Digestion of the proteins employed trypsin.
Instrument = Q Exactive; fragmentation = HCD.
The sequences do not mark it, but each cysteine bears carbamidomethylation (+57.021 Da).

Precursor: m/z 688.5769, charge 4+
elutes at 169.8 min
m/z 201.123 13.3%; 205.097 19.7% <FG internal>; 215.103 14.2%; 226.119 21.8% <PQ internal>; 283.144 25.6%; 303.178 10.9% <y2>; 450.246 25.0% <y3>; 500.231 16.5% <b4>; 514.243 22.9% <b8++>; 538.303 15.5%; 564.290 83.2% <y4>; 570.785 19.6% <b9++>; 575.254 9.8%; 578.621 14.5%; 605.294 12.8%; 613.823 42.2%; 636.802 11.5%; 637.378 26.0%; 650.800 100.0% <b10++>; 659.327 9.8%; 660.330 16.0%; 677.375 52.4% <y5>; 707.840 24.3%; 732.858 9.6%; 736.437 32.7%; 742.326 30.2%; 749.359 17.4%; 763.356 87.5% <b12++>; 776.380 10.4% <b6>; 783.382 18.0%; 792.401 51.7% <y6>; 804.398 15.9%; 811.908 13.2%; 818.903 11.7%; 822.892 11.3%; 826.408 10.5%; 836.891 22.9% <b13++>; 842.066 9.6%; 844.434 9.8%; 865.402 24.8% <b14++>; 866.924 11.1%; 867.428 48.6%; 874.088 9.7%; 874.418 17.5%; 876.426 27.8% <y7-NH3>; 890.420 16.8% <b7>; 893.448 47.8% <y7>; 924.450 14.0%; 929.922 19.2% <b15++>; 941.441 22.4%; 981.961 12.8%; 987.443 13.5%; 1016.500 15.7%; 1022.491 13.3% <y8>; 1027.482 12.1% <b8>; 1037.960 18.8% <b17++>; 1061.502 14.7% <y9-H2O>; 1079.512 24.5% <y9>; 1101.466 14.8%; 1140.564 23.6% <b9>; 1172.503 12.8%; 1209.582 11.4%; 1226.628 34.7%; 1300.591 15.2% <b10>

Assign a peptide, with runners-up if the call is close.
RMPDYINHICPQFGETDINFQR (almost certain)

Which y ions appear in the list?
y2, y3, y4, y5, y6, y7, y8 and y9.

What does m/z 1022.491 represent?
At m/z 1022.491 the ion is y8, which denotes the last 8 residues (ETDINFQR), charge 1+.

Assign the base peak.
m/z 650.800 is b10++: the first 10 residues (RMPDYINHIC), charge 2+.

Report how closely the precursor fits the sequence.
From the calculated m/z, 688.5746, an error of +3.3 ppm follows.